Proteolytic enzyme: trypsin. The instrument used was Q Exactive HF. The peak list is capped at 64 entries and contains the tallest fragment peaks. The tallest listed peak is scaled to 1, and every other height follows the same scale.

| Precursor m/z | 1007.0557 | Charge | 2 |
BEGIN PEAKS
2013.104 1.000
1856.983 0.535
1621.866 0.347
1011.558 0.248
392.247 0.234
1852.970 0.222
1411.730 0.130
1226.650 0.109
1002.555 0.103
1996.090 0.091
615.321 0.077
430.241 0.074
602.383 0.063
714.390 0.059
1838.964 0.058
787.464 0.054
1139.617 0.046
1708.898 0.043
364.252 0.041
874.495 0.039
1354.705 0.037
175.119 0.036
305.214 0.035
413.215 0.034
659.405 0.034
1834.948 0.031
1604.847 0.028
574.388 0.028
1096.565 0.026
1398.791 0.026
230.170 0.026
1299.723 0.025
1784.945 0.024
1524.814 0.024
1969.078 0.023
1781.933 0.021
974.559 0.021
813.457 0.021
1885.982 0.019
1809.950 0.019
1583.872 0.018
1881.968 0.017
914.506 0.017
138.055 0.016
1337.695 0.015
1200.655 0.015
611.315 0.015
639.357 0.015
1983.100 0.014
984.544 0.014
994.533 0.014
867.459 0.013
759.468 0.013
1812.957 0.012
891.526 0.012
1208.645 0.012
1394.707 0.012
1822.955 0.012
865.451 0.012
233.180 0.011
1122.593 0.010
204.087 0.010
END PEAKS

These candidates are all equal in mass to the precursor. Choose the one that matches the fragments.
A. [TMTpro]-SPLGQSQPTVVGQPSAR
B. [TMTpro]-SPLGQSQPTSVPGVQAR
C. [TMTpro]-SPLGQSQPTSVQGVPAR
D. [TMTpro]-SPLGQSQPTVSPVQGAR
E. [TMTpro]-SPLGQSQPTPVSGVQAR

Choose A, [TMTpro]-SPLGQSQPTVVGQPSAR.

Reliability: near certain
Annotation: {"y1": 175.119, "intact tag": 305.214, "a1": 364.252, "b1": 392.247, "y4-NH3": 413.215, "y4": 430.241, "a3": 574.388, "b3": 602.383, "int PLGQSQ": 611.315, "y6": 615.321, "b4": 659.405, "y7": 714.390, "a5": 759.468, "b5": 787.464, "y8": 813.457, "b6": 874.495, "y9": 914.506, "a7": 974.559, "b7-H2O": 984.544, "y10-NH3": 994.533, "b7": 1002.555, "y10": 1011.558, "y11-NH3": 1122.593, "y11": 1139.617, "b9": 1200.655, "y12-H2O": 1208.645, "y12": 1226.650, "b10": 1299.723, "y13": 1354.705, "y14-NH3": 1394.707, "b11": 1398.791, "y14": 1411.730, "y15": 1524.814, "b13": 1583.872, "y16-NH3": 1604.847, "y16": 1621.866, "parent": 2013.104}